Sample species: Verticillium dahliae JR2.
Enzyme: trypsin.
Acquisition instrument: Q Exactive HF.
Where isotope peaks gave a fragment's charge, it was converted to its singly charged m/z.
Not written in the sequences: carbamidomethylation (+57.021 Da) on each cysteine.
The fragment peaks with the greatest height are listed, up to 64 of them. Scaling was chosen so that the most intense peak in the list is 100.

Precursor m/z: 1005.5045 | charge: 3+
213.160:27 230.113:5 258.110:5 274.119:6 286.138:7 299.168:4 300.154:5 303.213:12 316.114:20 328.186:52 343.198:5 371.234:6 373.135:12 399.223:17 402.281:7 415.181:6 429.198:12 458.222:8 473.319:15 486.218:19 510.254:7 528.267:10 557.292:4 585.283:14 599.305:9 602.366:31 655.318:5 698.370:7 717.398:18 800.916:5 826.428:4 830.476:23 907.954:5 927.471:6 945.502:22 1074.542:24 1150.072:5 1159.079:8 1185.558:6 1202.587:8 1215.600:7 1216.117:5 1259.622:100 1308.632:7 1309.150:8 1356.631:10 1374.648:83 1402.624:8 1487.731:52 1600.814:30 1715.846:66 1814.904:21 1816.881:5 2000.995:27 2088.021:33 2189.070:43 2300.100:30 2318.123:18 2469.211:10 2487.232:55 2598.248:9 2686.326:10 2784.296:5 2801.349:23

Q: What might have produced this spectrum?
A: LVDAEGLQTSWVDLLDGQEDIDEAVKR - almost certain, 99%

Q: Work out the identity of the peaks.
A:
213.160  b2
230.113  QT internal
258.110  QE internal
274.119  SW internal
286.138  VDA internal
300.154  EGL internal
303.213  y2
316.114  DAE internal
328.186  b3
343.198  LQT internal
373.135  QED internal
399.223  b4
402.281  y3
415.181  VDAE internal
429.198  IDEA internal
473.319  y4
486.218  QEDI internal
510.254  b5-H2O
528.267  b5
557.292  a6
585.283  b6
602.366  y5
698.370  b7
717.398  y6
800.916  y14²⁺
826.428  b8
830.476  y7
907.954  y16²⁺
927.471  b9
945.502  y8
1074.542  y9
1150.072  y20-H2O²⁺
1159.079  y20²⁺
1185.558  y10-NH3
1202.587  y10
1215.600  y21²⁺
1259.622  y11
1308.632  y23²⁺
1356.631  y12-H2O
1374.648  y12
1487.731  y13
1600.814  y14
1715.846  y15
1814.904  y16
2000.995  y17
2088.021  y18
2189.070  y19
2300.100  y20-NH3
2469.211  y22-H2O
2487.232  y22
2598.248  y23-H2O
2784.296  y25-H2O

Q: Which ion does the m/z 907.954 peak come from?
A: You are looking at y16²⁺ at m/z 907.954, which corresponds to the last 16 residues (VDLLDGQEDIDEAVKR), charge 2+.